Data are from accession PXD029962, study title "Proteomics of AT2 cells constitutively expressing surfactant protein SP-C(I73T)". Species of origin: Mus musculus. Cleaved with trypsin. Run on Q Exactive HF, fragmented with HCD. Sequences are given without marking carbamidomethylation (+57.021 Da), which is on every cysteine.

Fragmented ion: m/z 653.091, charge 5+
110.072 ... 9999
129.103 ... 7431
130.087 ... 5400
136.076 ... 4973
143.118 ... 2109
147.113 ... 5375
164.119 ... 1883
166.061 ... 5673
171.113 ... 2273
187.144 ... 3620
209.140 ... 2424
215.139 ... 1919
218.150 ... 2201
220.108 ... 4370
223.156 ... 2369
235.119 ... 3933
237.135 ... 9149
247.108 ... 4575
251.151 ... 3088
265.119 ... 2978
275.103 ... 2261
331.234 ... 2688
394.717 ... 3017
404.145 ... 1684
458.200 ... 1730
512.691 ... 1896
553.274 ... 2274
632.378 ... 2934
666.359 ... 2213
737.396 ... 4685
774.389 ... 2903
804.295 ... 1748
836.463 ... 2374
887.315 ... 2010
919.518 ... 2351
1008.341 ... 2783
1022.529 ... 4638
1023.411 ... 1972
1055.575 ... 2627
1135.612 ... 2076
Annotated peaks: 147.113 [y1 +K], 632.378 [y5], 919.518 [y8 +STV], 774.389 [y13²⁺], 129.103 [y1-H2O], 130.087 [y1-NH3], 275.103 [b2-H2O], 404.145 [b3-H2O], 265.119 [a2], 110.072 [Imm-H], 136.076 [Imm-Y]
Ranking: {"EYEATLEECCAKDDPHACYSTVFD(-h2o)KLK": "very low"}